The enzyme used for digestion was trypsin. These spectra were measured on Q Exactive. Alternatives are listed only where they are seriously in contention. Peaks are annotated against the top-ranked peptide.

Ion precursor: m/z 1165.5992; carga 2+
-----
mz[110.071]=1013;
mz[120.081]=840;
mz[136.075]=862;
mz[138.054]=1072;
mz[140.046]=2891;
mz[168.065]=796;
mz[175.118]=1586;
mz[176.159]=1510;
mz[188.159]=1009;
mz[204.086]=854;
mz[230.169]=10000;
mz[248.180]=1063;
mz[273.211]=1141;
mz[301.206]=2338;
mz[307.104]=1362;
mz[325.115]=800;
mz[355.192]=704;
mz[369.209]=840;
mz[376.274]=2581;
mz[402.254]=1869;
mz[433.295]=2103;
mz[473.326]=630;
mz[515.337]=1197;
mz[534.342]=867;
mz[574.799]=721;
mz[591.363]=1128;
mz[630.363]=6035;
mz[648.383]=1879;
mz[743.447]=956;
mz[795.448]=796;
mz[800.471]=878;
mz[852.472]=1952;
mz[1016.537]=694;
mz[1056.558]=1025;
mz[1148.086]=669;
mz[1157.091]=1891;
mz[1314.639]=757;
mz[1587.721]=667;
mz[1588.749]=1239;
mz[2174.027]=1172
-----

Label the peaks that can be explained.
tag ion at 230.17 | b_4 at 630.36 | y_1 at 376.27 | b_1 at 301.21 | y_2 at 433.30 | y_7 at 852.47 | prec-NH3 2+ at 1157.09 | y_5 at 648.38 | b_2 at 402.25 | b_3 at 515.34 | a_1 at 273.21 | y_4 at 591.36 | y_9 at 1056.56 | b_5 at 743.45 | b_6 at 800.47 | y_3 at 534.34 | Imm-F at 120.08 | y_6 at 795.45 | y_11 at 1314.64 | b_8 at 1016.54

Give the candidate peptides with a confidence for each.
1) [TMT6plex]-ATLDLGTDEEGFGFGGTGK[TMT6plex] [high]

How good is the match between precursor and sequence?
The theoretical value, m/z 1165.5995, yields a relative error of -0.2 ppm.

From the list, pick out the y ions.
y1, y2, y3, y4, y5, y6, y7, y9 and y11.

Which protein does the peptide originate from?
ATP-dependent RNA helicase (NEMVEDRAFT_v1g199320, A7RMK9), residues 167 to 185.

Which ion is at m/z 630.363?
At m/z 630.363: b_4, corresponding to the first 4 residues (ATLD), charge 1+.